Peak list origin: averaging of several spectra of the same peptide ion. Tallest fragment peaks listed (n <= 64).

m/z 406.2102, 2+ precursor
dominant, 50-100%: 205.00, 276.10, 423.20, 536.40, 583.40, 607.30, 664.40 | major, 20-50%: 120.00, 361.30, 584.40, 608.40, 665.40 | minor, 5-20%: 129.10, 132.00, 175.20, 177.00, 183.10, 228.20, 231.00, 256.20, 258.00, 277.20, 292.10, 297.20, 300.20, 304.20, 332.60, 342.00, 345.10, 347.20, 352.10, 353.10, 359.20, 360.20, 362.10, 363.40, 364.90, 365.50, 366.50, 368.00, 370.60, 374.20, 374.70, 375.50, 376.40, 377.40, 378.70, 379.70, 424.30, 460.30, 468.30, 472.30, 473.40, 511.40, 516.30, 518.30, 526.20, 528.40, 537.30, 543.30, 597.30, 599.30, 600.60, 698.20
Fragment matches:
607.30: y5
536.40: y4
664.40: y6
423.20: y3
205.00: b2
276.10: y2 or b3
608.40: y5 iso1
665.40: y6 iso1
537.30: y4 iso1
304.20: y5²⁺
177.00: a2
424.30: y3 iso1
175.20: y1
Sequence: FGALM(ox)TR (confidence 99%)
Explained intensity: 49% | Protein: ABC transporter domain-containing protein C20G4.01 (SPAC20G4.01, Q7Z991) | Position in protein: 216-222 | Protein's organism: Schizosaccharomyces pombe | Residues whose order the peaks leave open: M5-T6

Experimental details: In terms of species, the sample is from Schizosaccharomyces pombe. Method used for fragmentation: CID. Fragments were measured at unit resolution, so match them within 0.5 m/z.